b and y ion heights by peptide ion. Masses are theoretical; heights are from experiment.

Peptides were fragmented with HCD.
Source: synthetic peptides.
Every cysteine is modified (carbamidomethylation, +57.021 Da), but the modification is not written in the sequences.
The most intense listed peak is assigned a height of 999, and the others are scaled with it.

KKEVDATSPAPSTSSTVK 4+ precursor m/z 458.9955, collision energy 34
129.102;999 = b2^2|147.113;270 = y1|246.181;100 = y2|257.197;40 = b2|258.145;30 = b7^3|300.671;20 = b5^2|336.190;20 = b6^2|347.229;80 = y3|386.714;80 = b7^2|403.716;699 = y8^2|
430.230;569 = b8^2|434.261;100 = y4|438.230;10 = b13^3|439.235;20 = y9^2|478.756;150 = b9^2|485.308;40 = b4|514.275;150 = b10^2|521.293;220 = y5|600.335;60 = b5|622.341;270 = y6|
671.372;70 = b6|709.373;420 = y7|772.420;50 = b7|806.425;400 = y8|859.452;150 = b8|956.505;10 = b9|1027.542;20 = b10

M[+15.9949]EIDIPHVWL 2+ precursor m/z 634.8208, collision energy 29
132.102;60 = y1|277.085;699 = b2|318.181;350 = y2|390.169;609 = b3|417.250;70 = y3|426.700;380 = b7^2|476.234;210 = b8^2|496.782;10 = y8^2|505.196;390 = b4|554.309;110 = y4|
569.273;110 = b9^2|618.280;150 = b5|651.361;999 = y5|715.333;50 = b6|764.445;220 = y6|852.392;150 = b7|879.472;539 = y7|951.460;260 = b8|992.556;470 = y8|1121.599;90 = y9|
1137.540;30 = b9

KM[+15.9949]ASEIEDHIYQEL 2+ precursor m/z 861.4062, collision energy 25
132.102;50 = y1|261.145;50 = y2|276.138;80 = b2|347.175;30 = b3|389.203;190 = y3|434.207;20 = b4|529.235;200 = b9^2|552.266;210 = y4|563.249;60 = b5|585.777;170 = b10^2|
665.350;40 = y5|667.308;210 = b11^2|676.333;110 = b6|731.338;669 = b12^2|795.859;999 = b13^2|797.359;50 = y13^2|802.409;80 = y6|805.376;120 = b7|917.436;70 = y7|920.403;90 = b8|
1046.479;70 = y8|1057.462;100 = b9|1159.563;30 = y9|1170.546;220 = b10|1288.606;20 = y10|1333.609;110 = b11|1375.638;20 = y11|1446.675;40 = y12

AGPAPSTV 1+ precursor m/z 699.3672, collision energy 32
219.134;160 = y2|226.119;440 = b3|297.156;200 = b4|306.166;80 = y3|394.208;70 = b5|403.219;999 = y4|474.256;40 = y5|481.241;40 = b6|571.309;130 = y6|582.288;40 = b7|
628.330;30 = y7

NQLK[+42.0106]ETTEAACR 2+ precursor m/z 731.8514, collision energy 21
175.119;80 = y1|243.109;789 = b2|335.150;310 = y2|356.193;490 = b3|406.187;320 = y3|477.224;350 = y4|526.298;440 = b4|554.259;50 = y9^2|606.266;220 = y5|610.801;290 = y10^2|
655.341;260 = b5|674.830;160 = y11^2|707.314;310 = y6|756.389;120 = b6|808.362;559 = y7|857.436;50 = b7|937.404;989 = y8|986.479;100 = b8|1057.516;130 = b9|1107.510;999 = y9|
1128.553;110 = b10|1220.594;809 = y10|1288.584;50 = b11

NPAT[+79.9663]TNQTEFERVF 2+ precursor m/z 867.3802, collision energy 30
212.103;799 = b2|283.140;450 = b3|421.256;380 = y3|550.298;240 = y4|697.367;490 = y5|735.306;200 = b12^2|784.841;130 = b13^2|810.359;999 = y13^2|826.409;430 = y6|927.457;649 = y7|
1055.516;410 = y8|1169.559;799 = y9|1270.606;450 = y10|1451.620;120 = y11|1522.657;150 = y12

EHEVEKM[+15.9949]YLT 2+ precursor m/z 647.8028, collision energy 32
120.066;120 = y1|233.150;120 = y2|267.109;999 = b2|396.151;500 = b3|450.200;50 = b7^2|495.220;190 = b4|531.732;170 = b8^2|583.282;70 = y9^2|588.274;80 = b9^2|624.262;180 = b5|
671.343;70 = y5|752.357;180 = b6|800.386;100 = y6|1028.497;120 = y8|1062.456;50 = b8

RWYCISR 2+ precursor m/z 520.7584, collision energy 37
175.119;999 = y1|262.151;140 = y2|333.644;50 = b4^2|343.188;90 = b2|375.235;120 = y3|433.703;50 = b6^2|506.251;579 = b3|535.266;260 = y4|666.282;619 = b4|698.329;749 = y5|
779.366;200 = b5|866.398;240 = b6|884.408;899 = y6

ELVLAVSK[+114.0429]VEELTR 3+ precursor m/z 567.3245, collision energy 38
175.119;160 = y1|243.134;360 = b2|276.167;140 = y2|342.202;120 = b3|389.251;240 = y3|455.286;20 = b4|494.775;80 = y7^2|518.293;370 = y4|526.324;30 = b5|538.291;200 = y8^2|
587.825;50 = y9^2|647.336;889 = y5|712.424;20 = b7|746.404;999 = y6|988.542;200 = y7|1075.574;719 = y8|1174.643;150 = y9|1245.680;140 = y10|1358.764;10 = y11